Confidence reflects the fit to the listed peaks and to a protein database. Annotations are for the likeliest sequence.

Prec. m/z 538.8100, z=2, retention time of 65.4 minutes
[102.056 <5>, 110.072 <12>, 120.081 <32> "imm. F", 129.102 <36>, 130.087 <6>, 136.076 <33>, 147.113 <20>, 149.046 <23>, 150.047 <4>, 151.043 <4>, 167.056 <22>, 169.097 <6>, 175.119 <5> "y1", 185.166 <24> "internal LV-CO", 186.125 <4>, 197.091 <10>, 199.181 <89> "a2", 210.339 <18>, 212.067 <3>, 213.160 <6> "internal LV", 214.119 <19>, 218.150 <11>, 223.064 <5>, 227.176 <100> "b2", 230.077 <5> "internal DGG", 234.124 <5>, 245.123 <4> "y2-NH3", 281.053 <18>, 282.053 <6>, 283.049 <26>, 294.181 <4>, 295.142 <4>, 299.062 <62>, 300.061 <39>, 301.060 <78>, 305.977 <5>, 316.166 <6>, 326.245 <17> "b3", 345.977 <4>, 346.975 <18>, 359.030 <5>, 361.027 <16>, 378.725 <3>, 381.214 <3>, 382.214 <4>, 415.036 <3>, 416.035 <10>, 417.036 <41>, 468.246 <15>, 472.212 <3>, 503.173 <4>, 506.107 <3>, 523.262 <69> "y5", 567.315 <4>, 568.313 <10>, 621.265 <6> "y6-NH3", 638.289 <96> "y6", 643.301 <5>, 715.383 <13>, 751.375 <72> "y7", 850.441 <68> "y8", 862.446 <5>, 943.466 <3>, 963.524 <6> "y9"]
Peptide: ILVIDGGFSR
Conf.: 99%
Formula: C49H81N13O14
Calculated mass: 1075.6026 Da
Error: +2.6 ppm
Matched intensity: 47%
Bond coverage: 6 of 9
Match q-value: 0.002
Source protein: Fructose-1,6-bisphosphatase class 3 (fbp, Q18B55)
Location: 564-573
Order taken from the database: G6-S9

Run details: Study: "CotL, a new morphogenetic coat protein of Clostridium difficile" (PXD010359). Taxonomy: Clostridioides difficile 630. Sample conditions: strain: 630; material: spores; extract: total spore proteins, urea 8 M. Digestion: trypsin. Instrument used: Q Exactive HF. Fragmentation used: HCD.